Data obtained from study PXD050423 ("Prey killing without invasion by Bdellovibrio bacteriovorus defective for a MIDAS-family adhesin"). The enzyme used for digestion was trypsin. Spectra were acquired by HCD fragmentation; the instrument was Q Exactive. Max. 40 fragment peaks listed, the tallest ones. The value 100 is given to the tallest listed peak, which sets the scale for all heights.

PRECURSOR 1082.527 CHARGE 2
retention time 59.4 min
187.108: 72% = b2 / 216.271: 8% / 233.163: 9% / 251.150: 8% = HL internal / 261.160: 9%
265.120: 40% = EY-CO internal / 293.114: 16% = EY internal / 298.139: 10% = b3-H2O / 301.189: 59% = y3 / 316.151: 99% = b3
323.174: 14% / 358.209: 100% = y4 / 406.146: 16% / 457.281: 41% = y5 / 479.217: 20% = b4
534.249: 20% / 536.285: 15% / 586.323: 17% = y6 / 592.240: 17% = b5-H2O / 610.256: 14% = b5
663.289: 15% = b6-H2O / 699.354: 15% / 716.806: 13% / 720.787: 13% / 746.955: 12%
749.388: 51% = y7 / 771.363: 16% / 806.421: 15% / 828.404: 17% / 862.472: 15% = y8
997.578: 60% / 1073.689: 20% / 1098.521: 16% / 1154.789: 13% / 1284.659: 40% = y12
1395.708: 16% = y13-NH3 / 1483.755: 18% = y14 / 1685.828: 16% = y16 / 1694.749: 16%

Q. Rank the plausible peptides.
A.
1. SVEYMAAQGVEHLYEVGPGK (confidence 0.99)

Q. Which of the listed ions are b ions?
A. b2, b3, b4 and b5.

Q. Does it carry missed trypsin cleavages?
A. It has none.

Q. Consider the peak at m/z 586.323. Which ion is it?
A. The signal at m/z 586.323 is annotated y6: the last 6 residues (EVGPGK), charge 1+.

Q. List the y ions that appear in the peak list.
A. y3, y4, y5, y6, y7, y8, y12, y14 and y16.